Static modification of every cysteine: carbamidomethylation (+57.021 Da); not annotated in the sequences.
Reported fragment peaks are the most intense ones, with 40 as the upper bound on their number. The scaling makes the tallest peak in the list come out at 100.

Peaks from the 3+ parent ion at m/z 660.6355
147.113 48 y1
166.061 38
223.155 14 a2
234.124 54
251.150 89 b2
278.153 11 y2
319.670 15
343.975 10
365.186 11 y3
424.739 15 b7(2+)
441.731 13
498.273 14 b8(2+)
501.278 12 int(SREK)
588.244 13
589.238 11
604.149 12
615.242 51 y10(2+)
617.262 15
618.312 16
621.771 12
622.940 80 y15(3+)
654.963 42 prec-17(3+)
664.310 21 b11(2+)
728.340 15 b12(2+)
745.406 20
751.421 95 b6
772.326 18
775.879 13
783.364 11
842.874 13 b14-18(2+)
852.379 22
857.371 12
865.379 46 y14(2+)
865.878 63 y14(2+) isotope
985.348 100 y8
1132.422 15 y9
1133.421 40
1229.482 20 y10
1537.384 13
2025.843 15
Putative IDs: {"IHSREKPFGCDQCSMK": "99%"}
PTMs: only the fixed ones
Molecular formula: C81H130N26O26S3
Calculated monoisotopic mass: 1978.8812 Da
Precursor mass error: +1.8 ppm
Intensity explained: 68%
Bonds covered: 10 of 15
Species: Homo sapiens
Measured neutral mass: 1978.885 Da
Residues whose order the peaks leave open: S3-K6, G9-D11

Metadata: The origin of the sample is Homo sapiens. The digest was prepared with trypsin. Method used for fragmentation: HCD.